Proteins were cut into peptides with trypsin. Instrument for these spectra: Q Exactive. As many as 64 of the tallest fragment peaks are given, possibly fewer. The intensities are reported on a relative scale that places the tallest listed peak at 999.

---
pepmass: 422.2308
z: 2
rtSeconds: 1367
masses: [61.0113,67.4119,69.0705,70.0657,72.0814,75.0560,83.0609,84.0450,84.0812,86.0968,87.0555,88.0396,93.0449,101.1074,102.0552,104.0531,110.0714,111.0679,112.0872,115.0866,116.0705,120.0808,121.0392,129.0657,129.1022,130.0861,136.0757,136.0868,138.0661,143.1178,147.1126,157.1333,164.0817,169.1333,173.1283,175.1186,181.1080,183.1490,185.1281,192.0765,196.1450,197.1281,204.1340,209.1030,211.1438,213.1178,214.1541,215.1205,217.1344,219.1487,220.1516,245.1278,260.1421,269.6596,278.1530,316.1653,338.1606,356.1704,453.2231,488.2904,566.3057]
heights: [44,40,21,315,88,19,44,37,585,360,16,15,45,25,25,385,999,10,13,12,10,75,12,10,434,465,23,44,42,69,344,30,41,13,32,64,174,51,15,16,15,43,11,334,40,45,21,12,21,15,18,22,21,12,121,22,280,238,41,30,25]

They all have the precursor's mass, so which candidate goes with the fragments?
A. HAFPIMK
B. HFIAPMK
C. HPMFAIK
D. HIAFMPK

A, that is, HAFPIMK. b and y ions matched in the spectrum: 7 for A, 3 for B, 1 for C and 1 for D.

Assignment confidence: confident, 99%
Matched peaks:
110.0714 immonium H
84.0812 immonium K-NH3
130.0861 y1-NH3
129.1022 y1-H2O
104.0531 immonium M
86.0968 immonium L/I
147.1126 y1
209.1030 b2
70.0657 immonium P
338.1606 b3-H2O
356.1704 b3
181.1080 a2
278.1530 y2
120.0808 immonium F
183.1490 int. PI-CO
453.2231 b4
211.1438 int. PI
488.2904 y4
566.3057 b5
101.1074 immonium K
316.1653 int. AFP
245.1278 int. FP
217.1344 int. FP-CO
260.1421 y2-H2O